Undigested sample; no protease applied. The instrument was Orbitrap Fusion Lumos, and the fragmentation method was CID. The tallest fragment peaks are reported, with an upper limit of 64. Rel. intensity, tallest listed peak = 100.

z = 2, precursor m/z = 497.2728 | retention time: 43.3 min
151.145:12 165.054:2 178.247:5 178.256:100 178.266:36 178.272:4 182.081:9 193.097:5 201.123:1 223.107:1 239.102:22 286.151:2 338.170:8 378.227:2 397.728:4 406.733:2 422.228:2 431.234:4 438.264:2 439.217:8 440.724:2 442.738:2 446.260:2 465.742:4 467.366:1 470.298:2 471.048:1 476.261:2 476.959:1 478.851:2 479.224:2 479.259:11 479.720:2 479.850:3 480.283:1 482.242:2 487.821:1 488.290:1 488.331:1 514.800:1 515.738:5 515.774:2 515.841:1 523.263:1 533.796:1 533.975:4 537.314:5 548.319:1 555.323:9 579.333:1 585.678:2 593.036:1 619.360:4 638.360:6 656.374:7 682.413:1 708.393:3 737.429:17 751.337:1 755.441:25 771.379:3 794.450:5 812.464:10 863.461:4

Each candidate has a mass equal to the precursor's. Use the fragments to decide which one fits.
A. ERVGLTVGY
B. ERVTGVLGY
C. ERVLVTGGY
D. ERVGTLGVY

Answer A: ERVGLTVGY. Count of matched b and y ions: 12 for A, 8 for B, 8 for C and 7 for D.

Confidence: almost certain, 99%
Marked peaks:
182.081: y1
239.102: y2
338.170: y3
439.217: y4
708.393: y7
286.151: b2
555.323: b5
656.374: b6
755.441: b7
378.227: b7^2+
812.464: b8
406.733: b8^2+
537.314: b5-H2O
638.360: b6-H2O
737.429: b7-H2O
794.450: b8-H2O
397.728: b8-H2O^2+